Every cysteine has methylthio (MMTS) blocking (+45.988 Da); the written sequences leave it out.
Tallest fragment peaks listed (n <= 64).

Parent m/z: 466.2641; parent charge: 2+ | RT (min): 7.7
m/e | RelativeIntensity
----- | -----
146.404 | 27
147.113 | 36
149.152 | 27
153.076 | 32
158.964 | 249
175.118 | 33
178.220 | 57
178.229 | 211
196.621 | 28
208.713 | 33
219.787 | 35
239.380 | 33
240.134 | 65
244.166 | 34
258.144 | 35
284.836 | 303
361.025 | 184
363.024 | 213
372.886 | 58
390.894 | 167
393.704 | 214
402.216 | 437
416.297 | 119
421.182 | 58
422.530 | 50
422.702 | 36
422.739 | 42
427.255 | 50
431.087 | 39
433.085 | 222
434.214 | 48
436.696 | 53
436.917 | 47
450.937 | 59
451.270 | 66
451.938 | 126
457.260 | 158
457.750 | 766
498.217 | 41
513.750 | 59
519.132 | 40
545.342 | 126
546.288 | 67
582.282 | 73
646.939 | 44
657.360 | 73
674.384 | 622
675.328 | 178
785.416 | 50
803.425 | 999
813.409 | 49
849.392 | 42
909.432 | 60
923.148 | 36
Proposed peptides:
1. KEEELRK (0.95)
Mods: none; Elemental formula: C39H70N12O14; Precursor error: +0.2 ppm; Intensity explained: 53%; Neutral mass: 930.514 Da; Order not fixed by the main ion series: L5-R6
Annotated peaks:
mz,ion
803.425,y6
457.750,precursor-NH3++
674.384,y5
402.216,y6++
393.704,y6-NH3++
457.260,precursor-H2O++
545.342,y4
416.297,y3
657.360,y5-NH3
240.134,b2-H2O
785.416,b6
498.217,b4-H2O
147.113,y1
258.144,b2

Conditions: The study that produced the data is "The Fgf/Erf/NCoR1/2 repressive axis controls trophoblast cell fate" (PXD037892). The sample originates from Mus musculus. Anti-FLAG M2 co-immunoprecipitation from nuclear extracts of Tbl1x-3xFlag trophoblast stem cells; on-bead trypsin/LysC digestion; nano RSLC coupled to Orbitrap Fusion Lumos or Q Exactive HF. Experimental condition: strain: TSGFP trophoblast stem cell line; material: trophoblast stem cells; genotype: Tbl1x-3xFlag overexpression; treatment: PD0325901; dose: 3 µM; extract: anti-FLAG co-immunoprecipitation of nuclear extract, on-bead digest; method: Orbitrap Fusion Lumos. Protein digestion was performed with trypsin. Ion dissociation was performed by HCD.